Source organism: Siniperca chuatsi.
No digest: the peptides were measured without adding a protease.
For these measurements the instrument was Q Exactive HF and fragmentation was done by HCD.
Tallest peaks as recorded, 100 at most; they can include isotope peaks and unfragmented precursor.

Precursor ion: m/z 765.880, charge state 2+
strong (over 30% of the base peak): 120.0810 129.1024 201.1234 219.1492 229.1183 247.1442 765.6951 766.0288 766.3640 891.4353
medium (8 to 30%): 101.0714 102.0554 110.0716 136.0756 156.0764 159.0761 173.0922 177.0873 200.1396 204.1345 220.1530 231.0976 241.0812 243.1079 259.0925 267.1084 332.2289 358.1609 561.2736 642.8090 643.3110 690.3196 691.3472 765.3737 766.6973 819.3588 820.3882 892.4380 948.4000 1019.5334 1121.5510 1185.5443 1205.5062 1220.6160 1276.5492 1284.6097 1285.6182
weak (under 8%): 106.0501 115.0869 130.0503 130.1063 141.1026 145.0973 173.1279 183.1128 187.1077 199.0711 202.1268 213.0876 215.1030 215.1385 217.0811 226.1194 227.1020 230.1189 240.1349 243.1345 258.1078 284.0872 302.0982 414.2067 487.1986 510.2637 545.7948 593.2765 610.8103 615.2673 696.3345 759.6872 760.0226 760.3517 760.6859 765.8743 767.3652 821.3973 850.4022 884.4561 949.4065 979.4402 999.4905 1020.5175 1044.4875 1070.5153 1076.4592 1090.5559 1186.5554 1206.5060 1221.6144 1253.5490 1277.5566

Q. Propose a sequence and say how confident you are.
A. FVVDADEM[Oxidation]YLKGK
Est. probability: 99%

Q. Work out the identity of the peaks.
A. [(204.1345, "y2 +GK"), (332.2289, "y3 +K"), (884.4561, "y7"), (999.4905, "y8 +D"), (1070.5153, "y9 +A"), (1185.5443, "y10 +D"), (593.2765, "y10^2"), (1284.6097, "y11 +V"), (642.8090, "y11^2"), (247.1442, "b2 +FV"), (129.1024, "y1-18"), (187.1077, "y2-17"), (1121.5510, "y10-64"), (1220.6160, "y11-64"), (610.8103, "y11-64^2"), (219.1492, "a2"), (765.8743, "prec^2"), (302.0982, "int. DAD"), (102.0554, "immonium E"), (120.0810, "immonium F"), (136.0756, "immonium Y"), (130.1063, "y1-18 M+1"), (220.1530, "a2 M+1"), (643.3110, "y11^2 M+1"), (1186.5554, "y10 M+1"), (1221.6144, "y11-64 M+1"), (1285.6182, "y11 M+1")]
Likely co-fragmented peptide: REQFEEEQEAKAELQRGMS, 3+, precursor 765.70. Ions: y1 106.0501, b3 414.2067, b4 561.2736, b5 690.3196, b6 819.3588, y8 891.4353, b7 948.4000, y9 1019.5334, b8 1076.4592, b9 1205.5062, b10 1276.5492